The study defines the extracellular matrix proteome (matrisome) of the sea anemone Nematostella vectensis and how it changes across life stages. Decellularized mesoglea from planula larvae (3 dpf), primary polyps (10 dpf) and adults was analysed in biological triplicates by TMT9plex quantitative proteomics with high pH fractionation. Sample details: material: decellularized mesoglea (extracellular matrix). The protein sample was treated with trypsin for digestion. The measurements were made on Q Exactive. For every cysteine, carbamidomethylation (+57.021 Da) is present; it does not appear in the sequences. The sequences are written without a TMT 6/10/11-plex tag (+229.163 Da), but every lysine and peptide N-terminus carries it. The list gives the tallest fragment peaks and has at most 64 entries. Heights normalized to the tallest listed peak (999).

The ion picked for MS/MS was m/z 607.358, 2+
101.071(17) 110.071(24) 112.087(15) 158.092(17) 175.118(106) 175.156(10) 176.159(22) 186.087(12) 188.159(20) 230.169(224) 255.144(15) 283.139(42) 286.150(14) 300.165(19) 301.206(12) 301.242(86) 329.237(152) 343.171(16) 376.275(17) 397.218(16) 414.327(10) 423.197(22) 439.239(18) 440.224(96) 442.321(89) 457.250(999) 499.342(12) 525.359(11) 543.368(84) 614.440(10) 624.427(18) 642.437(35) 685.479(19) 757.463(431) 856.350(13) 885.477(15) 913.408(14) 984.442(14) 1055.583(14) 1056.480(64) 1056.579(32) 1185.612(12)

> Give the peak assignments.
175.12: y1; 457.25: y4; 885.48: y8; 329.24: b1; 442.32: b2; 543.37: b3; 642.44: b4; 757.46: b5; 158.09: y1-NH3; 286.15: y2-NH3; 343.17: y3-NH3; 439.24: y4-H2O; 440.22: y4-NH3; 525.36: b3-H2O; 624.43: b4-H2O; 301.24: a1; 414.33: a2; 614.44: a4; 186.09: GQ internal; 283.14: PGQ internal; 101.07: imm Q; 112.09: imm R-NH3; 230.17: cleaved tag

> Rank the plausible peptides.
{"VLTVDPGQR": 0.99}

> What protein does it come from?
S1 motif domain-containing protein (NEMVEDRAFT_v1g244138, A7SBJ3), residues 531 to 539 (other genes whose proteins hold it: 1).

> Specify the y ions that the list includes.
y1, y4 and y8.

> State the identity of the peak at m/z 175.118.
m/z 175.118 represents y1, namely the last residue (R), charge 1+.

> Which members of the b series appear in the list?
b1, b2, b3, b4 and b5.